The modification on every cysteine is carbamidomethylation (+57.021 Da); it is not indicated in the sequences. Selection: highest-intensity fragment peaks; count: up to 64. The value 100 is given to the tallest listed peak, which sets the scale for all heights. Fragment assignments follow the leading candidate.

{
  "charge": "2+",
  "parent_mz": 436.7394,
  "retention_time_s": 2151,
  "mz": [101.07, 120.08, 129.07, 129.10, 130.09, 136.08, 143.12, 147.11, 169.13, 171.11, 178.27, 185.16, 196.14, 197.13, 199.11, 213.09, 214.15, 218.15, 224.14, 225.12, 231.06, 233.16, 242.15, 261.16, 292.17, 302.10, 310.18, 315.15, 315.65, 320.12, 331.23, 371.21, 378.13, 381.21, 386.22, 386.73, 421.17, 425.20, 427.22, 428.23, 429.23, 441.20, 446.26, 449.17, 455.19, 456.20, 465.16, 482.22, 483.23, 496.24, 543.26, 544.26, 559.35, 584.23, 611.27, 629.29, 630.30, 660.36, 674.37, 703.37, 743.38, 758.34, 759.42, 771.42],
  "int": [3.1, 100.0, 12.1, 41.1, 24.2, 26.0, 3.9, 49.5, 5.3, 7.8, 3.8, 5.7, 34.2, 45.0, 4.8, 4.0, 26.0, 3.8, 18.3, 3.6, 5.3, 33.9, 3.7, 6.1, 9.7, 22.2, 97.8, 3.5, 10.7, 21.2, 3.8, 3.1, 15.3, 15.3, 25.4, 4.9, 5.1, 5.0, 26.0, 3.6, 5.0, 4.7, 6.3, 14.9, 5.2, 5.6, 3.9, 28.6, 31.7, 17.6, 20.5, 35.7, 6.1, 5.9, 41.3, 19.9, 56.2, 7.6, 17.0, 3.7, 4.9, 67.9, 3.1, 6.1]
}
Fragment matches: 129.10 y_1-H2O, 130.09 y_1-NH3, 147.11 y_1, 171.11 a_2, 199.11 b_2, 218.15 y_2, 331.23 y_3, 386.22 y_7 2+, 427.22 b_4, 428.23 parent-NH3 2+, 429.23 y_4-NH3, 446.26 y_4, 559.35 y_5, 674.37 y_6, 771.42 y_7
Putative IDs:
1. TPDIDLAK: confident
Molecular formula: C38H65N9O14; Monoisotopic mass: 871.4651 Da; Precursor error: -1.0 ppm; Intensity explained: 20%; Backbone bonds with an ion: 7 of 7; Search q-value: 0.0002; Precursor neutral mass: 871.464 Da

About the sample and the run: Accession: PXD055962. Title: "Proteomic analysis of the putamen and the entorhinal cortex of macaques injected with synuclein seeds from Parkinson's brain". Recorded for this sample: organism: Papio (baboon). The peptides result from digestion with trypsin. Spectra were recorded on Orbitrap Fusion Lumos using HCD fragmentation.